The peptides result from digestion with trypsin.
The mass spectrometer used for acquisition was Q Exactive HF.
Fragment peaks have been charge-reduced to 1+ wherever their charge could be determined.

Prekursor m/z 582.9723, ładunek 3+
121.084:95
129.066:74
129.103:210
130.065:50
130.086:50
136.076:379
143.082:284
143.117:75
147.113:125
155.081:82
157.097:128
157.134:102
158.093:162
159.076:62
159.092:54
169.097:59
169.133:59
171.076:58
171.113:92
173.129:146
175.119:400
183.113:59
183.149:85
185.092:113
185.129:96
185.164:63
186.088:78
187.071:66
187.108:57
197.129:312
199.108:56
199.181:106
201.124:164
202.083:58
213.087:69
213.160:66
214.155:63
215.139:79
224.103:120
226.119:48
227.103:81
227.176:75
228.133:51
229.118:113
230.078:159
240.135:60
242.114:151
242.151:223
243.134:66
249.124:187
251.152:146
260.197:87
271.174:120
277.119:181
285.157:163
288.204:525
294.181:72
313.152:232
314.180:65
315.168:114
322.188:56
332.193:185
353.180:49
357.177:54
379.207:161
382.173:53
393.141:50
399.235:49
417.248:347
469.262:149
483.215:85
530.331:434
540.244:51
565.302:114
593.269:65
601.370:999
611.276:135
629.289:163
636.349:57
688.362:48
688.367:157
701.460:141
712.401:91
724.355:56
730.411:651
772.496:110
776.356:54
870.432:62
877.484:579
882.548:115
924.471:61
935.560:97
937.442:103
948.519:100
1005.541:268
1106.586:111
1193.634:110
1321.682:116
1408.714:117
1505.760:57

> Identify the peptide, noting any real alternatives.
#1 AAVPSGASTGAFEAIELR (0.99)

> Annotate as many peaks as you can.
y1 (175.119), y2 (288.204), y3 (417.248), y4 (530.331), y5 (601.370), y6 (730.411), y7 (877.484), y8 (948.519), y9 (1005.541), y10 (1106.586), y13 (1321.682), y14 (1408.714), y15 (1505.760), b2 (143.082), b3 (242.151), b11 (870.432), y1-NH3 (158.093), y2-NH3 (271.174), y3-H2O (399.235), y6-H2O (712.401), a3 (214.155), internal-GA (129.066), internal-AV-CO (143.117), internal-PS-CO (157.097), internal-AI-CO (157.134), internal-AS (159.076), internal-VP-CO (169.133), internal-AV (171.113), internal-PS (185.092), internal-AI (185.129), internal-VP (197.129), internal-IE-CO (215.139), internal-PSG-H2O (224.103), internal-PSG (242.114), internal-IE (243.134), internal-FE-CO (249.124), internal-FE (277.119), internal-PSGA (313.152)

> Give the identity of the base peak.
The identity of the m/z 601.370 peak is y5: the last 5 residues (AIELR), charge 1+.

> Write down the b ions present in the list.
b2, b3 and b11.